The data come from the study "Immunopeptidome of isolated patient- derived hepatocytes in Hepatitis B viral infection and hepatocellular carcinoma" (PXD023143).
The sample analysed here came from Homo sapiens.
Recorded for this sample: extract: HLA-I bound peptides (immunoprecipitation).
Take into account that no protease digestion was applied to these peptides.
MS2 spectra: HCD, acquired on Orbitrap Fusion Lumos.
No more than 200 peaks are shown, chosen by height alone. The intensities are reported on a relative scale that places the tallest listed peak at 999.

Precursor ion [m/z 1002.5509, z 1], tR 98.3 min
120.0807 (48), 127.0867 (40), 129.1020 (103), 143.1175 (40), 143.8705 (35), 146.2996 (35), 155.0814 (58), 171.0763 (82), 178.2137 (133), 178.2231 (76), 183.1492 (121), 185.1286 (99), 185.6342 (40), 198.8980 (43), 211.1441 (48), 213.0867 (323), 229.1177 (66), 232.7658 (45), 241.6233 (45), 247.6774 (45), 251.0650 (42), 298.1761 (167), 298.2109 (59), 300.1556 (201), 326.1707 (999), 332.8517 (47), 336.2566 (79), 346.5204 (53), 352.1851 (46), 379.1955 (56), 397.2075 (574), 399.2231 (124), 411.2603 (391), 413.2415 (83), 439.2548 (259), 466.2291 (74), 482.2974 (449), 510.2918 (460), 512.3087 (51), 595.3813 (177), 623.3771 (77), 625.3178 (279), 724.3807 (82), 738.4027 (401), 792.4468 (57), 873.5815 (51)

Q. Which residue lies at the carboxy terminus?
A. F, phenylalanine.

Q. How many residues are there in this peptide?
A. 9 residues.

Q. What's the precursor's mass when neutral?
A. 1001.544 Da, from (m/z − 1.00728) × 1.

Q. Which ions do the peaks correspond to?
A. b2 +LP 211.1441, b3 +D 326.1707, b4 +I 439.2548, b5 +A 510.2918, b6 +L 623.3771, b7 +D 738.4027, a2 183.1492, a3 298.1761, a4 411.2603, a5 482.2974, a6 595.3813, int. IAL 298.2109, int. DIA 300.1556, int. PDIA 397.2075, int. ALDV 399.2231, int. DIAL 413.2415, int. PDIALD 625.3178, immonium F 120.0807

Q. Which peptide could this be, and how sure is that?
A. LPDIALDVF
Match confidence: confident, 98%

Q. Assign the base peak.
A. That peak, m/z 326.1707, is b3: the first 3 residues (LPD), charge 1+.

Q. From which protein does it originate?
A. Putative FERM domain-containing protein FRMD8P1 (FRMD8P1, Q9BZ68), residues 67 to 75; number of other genes with the same peptide: 1.